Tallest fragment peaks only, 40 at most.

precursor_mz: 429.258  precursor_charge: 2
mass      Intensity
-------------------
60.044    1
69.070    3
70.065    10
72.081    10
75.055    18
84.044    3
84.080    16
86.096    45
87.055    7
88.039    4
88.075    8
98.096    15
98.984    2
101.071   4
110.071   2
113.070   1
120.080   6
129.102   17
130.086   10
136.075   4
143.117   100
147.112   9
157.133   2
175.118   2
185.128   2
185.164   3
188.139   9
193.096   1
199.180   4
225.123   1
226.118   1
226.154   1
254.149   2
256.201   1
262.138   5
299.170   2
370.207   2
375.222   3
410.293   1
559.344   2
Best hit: [Carbamidomethyl]-IQALLDK 50%
Neutral mass: 856.501 Da
Annotated peaks:
mz,ion
84.044,imm. Q-NH3
84.080,imm. K-NH3
86.096,imm. L/I
88.039,imm. D
101.071,imm. Q
129.102,y(1)-H2O
130.086,y(1)-NH3
143.117,a(1)
147.112,y(1)
157.133,int AL-CO
185.128,int AL
262.138,y(2)
299.170,b(2)
370.207,b(3)
375.222,y(3)
559.344,y(5)

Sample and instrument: Digested with trypsin. Fragmentation type: HCD.